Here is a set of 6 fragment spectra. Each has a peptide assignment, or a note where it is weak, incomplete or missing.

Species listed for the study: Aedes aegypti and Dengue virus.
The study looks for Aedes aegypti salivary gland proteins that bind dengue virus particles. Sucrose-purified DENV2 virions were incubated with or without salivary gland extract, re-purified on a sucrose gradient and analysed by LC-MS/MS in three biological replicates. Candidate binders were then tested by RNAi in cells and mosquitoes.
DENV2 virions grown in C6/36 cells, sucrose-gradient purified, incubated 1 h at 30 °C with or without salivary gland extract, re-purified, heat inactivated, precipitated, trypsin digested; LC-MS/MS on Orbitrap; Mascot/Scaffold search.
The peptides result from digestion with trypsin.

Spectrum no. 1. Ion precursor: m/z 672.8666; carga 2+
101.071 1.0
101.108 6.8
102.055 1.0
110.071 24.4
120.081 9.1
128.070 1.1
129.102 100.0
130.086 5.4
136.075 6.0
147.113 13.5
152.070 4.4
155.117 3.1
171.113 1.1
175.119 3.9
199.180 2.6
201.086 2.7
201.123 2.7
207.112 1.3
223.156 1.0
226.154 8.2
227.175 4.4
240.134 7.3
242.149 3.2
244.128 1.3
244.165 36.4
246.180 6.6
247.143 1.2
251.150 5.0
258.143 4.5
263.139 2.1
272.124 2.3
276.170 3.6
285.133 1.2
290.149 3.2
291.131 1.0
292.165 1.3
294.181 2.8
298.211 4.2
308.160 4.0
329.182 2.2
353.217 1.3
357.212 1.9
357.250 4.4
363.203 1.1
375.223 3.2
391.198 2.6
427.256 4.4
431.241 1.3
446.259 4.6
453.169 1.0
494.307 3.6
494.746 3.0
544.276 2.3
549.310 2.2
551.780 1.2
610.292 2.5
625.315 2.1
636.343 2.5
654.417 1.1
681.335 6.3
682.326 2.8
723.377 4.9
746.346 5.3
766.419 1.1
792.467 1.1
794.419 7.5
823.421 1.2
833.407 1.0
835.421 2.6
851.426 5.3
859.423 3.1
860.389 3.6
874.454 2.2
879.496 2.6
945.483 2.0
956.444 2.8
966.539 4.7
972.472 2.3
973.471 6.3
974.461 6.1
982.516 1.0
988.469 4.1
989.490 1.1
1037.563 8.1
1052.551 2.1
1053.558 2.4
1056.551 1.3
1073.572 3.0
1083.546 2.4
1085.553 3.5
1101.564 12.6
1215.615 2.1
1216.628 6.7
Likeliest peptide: unassigned

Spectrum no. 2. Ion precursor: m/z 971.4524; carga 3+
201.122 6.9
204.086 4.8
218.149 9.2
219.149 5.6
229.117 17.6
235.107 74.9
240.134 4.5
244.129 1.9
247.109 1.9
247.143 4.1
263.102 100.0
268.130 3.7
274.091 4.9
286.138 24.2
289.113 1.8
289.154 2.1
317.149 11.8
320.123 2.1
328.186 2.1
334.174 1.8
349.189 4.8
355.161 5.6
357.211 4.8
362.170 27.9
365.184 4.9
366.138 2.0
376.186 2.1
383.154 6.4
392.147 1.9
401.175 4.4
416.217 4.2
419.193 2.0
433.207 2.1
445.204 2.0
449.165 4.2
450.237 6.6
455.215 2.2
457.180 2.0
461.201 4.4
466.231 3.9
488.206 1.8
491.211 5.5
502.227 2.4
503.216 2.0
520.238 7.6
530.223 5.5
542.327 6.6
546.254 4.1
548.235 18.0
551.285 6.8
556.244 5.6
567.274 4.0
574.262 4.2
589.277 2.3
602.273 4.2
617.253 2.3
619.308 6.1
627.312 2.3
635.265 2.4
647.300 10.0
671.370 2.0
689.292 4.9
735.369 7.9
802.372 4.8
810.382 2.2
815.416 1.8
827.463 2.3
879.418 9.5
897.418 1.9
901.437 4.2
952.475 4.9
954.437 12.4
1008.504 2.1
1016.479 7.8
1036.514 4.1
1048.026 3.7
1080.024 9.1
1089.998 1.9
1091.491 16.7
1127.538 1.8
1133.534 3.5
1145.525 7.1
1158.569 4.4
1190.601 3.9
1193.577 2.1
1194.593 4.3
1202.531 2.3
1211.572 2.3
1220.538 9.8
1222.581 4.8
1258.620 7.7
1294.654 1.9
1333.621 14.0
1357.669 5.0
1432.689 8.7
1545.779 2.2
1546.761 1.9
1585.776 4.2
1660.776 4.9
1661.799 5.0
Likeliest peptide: DFVEGVSGGSWVDIVLEH(+15.99)GTC(+57.02)VTTMAK with an M+2 precursor
Assignment confidence: 0.45
Next best: DFVEGVSGGSW(+15.99)VDIVLEHGTC(+57.02)VTTMAK with an M+2 precursor 0.35; anything else 0.20
What each peak is, assuming the first:
* 201.122 = y2-NH3
* 218.149 = y2
* 219.149 = internal FV-CO
* 229.117 = internal VE
* 235.107 = a2
* 244.129 = internal GVS
* 247.143 = internal FV
* 263.102 = b2
* 268.130 = internal VEG-H2O
* 286.138 = internal VEG
* 289.113 = internal SGGS
* 328.186 = internal VDI
* 334.174 = a3
* 349.189 = y3
* 362.170 = b3
* 376.186 = internal FVE
* 433.207 = y4-NH3
* 450.237 = y4
* 491.211 = b4
* 520.238 = a5
* 530.223 = b5-H2O
* 548.235 = b5
* 551.285 = y5
* 619.308 = a6
* 647.300 = b6
* 810.382 = y7

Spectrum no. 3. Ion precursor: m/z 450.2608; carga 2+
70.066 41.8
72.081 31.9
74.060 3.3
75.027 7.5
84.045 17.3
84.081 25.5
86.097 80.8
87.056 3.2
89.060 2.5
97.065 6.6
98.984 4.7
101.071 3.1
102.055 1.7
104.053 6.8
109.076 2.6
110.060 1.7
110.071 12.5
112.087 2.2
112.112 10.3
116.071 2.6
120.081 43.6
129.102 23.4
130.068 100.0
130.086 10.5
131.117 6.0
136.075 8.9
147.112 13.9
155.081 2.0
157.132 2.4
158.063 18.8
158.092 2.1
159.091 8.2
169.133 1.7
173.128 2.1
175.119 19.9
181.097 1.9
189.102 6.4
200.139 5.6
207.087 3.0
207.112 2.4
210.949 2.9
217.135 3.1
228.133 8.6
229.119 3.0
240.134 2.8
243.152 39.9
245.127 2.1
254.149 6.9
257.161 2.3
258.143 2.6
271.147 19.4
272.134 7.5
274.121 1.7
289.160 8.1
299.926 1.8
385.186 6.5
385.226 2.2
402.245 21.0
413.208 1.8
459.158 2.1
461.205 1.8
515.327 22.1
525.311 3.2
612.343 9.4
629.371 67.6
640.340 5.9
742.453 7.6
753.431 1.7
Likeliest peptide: (+26.02)-MLNILNR
Assignment confidence: 0.80
Next best: (+26.02)-MLNIINR 0.05
What each peak is, assuming the first:
* 86.097 = Imm-L/I
* 87.056 = Imm-N
* 104.053 = Imm-M
* 112.087 = Imm-R-NH3
* 130.068 = a1
* 158.063 = b1
* 158.092 = y1-NH3
* 175.119 = y1
* 200.139 = internal LN-CO
* 228.133 = internal LN
* 243.152 = a2
* 271.147 = b2
* 272.134 = y2-NH3
* 289.160 = y2
* 385.186 = b3
* 402.245 = y3
* 515.327 = y4
* 612.343 = y5-NH3
* 629.371 = y5
* 742.453 = y6

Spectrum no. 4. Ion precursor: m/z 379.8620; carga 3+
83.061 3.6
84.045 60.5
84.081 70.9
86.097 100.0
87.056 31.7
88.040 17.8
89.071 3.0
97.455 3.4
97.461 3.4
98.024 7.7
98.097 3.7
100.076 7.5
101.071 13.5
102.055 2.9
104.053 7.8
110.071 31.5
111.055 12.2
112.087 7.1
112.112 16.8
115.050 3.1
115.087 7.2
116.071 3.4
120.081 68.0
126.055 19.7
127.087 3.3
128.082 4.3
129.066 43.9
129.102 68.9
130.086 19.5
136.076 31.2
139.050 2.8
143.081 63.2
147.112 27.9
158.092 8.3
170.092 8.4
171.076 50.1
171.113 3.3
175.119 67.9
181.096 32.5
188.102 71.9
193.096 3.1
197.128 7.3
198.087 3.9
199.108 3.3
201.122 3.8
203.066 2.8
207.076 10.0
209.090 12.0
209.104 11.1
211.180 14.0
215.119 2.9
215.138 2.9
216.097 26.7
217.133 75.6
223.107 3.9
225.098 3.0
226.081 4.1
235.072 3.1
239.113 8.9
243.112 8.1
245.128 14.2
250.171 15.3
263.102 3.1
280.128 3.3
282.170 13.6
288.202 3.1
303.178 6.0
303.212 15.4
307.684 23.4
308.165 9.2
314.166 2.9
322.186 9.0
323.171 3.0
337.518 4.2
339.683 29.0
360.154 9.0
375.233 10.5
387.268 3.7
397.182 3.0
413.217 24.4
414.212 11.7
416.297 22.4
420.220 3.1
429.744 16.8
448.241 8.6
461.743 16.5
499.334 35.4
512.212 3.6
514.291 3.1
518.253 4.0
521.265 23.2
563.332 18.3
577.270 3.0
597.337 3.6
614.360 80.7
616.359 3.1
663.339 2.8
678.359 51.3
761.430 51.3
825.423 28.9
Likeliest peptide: NTPFN(+0.98)M(+15.99)LKR
Assignment confidence: 0.99
Next best: none found
Modifications: deamidation on N5 and oxidation on M6
Molecular formula: C49H80N14O15S
Error: -0.6 ppm
Cleavages seen: 7 of 8
What each peak is:
* 84.081 = Imm-K-NH3
* 86.097 = Imm-L/I
* 87.056 = a1
* 104.053 = Imm-M
* 112.087 = Imm-R-NH3
* 120.081 = Imm-F
* 158.092 = y1-NH3
* 175.119 = y1
* 188.102 = a2
* 198.087 = b2-H2O
* 216.097 = b2
* 250.171 = y4-CH4SO++
* 282.170 = y4++
* 303.212 = y2
* 307.684 = y5-CH4SO++
* 308.165 = y7+++
* 339.683 = y5++
* 360.154 = internal PFN(+0.98)
* 413.217 = y6++
* 416.297 = y3
* 429.744 = y7-CH4SO++
* 461.743 = y7++
* 499.334 = y4-CH4SO
* 563.332 = y4
* 614.360 = y5-CH4SO
* 678.359 = y5
* 761.430 = y6-CH4SO
* 825.423 = y6

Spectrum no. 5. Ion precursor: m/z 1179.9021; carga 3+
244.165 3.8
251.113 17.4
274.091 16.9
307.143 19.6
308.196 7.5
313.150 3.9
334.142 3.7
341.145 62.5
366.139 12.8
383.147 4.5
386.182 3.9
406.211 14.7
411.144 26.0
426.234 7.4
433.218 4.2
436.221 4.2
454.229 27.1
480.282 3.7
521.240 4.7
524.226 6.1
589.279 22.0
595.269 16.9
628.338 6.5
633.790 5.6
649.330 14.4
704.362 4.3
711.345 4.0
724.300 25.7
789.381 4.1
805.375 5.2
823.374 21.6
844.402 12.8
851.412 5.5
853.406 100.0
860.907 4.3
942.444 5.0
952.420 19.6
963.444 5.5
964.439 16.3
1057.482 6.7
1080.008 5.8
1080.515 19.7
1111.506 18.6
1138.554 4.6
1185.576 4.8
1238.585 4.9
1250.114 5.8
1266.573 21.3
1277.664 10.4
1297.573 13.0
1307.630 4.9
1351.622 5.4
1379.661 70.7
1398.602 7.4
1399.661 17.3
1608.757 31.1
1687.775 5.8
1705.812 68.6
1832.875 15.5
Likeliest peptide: (+26.02)-SHC(+57.02)IAEVEKDAIPENLPPLTADFAEDKDVC(+57.02)K
Assignment confidence: 0.85
Next best: anything else 0.15
Modifications: an acetaldehyde adduct on the N-terminus, carbamidomethylation on C3 and carbamidomethylation on C30
Error: +1.2 ppm
Cleavages seen: 20 of 30
Source protein: Albumin (ALB, P02769)
What each peak is:
* 251.113 = b2
* 307.143 = y2
* 308.196 = internal LPP
* 334.142 = internal ADF
* 341.145 = internal PEN
* 383.147 = a3
* 406.211 = y3
* 411.144 = b3
* 454.229 = internal IPEN
* 480.282 = internal PPLTA
* 521.240 = y4
* 524.226 = b4
* 595.269 = b5
* 633.790 = b11++
* 649.330 = y5
* 724.300 = b6
* 805.375 = b7-H2O
* 823.374 = b7
* 844.402 = y15-H2O++
* 853.406 = y15++
* 952.420 = b8
* 964.439 = y8
* 1080.008 = y19++
* 1080.515 = b9
* 1111.506 = y9
* 1238.585 = a11
* 1266.573 = b11
* 1297.573 = y11
* 1379.661 = b12
* 1398.602 = y12
* 1608.757 = y14
* 1687.775 = y15-H2O
* 1705.812 = y15
* 1832.875 = b16

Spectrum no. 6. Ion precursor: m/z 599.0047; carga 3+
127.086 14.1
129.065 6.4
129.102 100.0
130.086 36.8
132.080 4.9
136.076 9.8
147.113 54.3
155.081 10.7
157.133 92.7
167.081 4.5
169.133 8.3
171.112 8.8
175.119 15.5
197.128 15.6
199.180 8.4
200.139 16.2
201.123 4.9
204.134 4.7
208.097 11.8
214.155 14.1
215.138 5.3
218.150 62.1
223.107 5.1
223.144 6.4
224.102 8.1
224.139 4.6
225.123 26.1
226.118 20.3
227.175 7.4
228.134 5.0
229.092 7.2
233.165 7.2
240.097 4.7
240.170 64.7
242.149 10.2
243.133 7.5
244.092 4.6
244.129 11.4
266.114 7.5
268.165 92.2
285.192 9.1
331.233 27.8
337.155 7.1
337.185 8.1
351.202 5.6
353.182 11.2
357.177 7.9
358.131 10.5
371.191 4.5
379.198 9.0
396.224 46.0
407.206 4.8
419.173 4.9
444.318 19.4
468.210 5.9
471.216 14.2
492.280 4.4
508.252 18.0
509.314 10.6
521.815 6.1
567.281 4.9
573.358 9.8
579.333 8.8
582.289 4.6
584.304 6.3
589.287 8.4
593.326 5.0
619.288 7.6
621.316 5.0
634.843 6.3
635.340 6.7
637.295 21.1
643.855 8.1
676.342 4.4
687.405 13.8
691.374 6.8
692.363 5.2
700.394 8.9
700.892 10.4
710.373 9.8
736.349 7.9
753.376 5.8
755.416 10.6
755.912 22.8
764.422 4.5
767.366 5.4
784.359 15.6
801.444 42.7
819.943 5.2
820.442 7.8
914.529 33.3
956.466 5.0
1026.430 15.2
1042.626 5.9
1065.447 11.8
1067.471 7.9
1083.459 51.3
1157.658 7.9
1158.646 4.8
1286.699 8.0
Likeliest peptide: (+26.02)-LQQLEDKLNNELLAK
Assignment confidence: 0.85
Next best: anything else 0.15
Modifications: an acetaldehyde adduct on the N-terminus
Error: +2.0 ppm
Cleavages seen: 13 of 14
Source protein: Alpha-1-antiproteinase (SERPINA1, P34955)
What each peak is:
* 129.102 = y1-H2O
* 130.086 = y1-NH3
* 147.113 = y1
* 199.180 = internal LL-CO
* 200.139 = y2-H2O
* 201.123 = y2-NH3
* 214.155 = internal QL-CO
* 215.138 = internal LE-CO
* 218.150 = y2
* 225.123 = internal LE-H2O
* 227.175 = internal LL
* 228.134 = internal LN
* 229.092 = internal NN
* 240.170 = a2
* 242.149 = internal QL
* 243.133 = internal LE
* 244.092 = internal NE
* 244.129 = internal DK
* 268.165 = b2
* 331.233 = y3
* 353.182 = internal QLE-H2O
* 357.177 = internal NEL
* 371.191 = internal QLE
* 379.198 = b3-NH3
* 396.224 = b3
* 444.318 = y4
* 471.216 = internal LNNE
* 492.280 = b4-NH3
* 509.314 = b4
* 521.815 = y9++
* 573.358 = y5
* 579.333 = y10++
* 593.326 = parent-NH3+++
* 621.316 = b5-NH3
* 634.843 = y11-H2O++
* 635.340 = y11-NH3++
* 643.855 = y11++
* 676.342 = b11++
* 687.405 = y6
* 700.394 = y12++
* 700.892 = y12++ isotope
* 736.349 = b6-NH3
* 753.376 = b6
* 755.416 = y13-H2O++
* 755.912 = y13-NH3++
* 764.422 = y13++
* 801.444 = y7
* 819.943 = y14-NH3++
* 820.442 = y14-NH3++ isotope
* 914.529 = y8
* 1042.626 = y9
* 1157.658 = y10
* 1286.699 = y11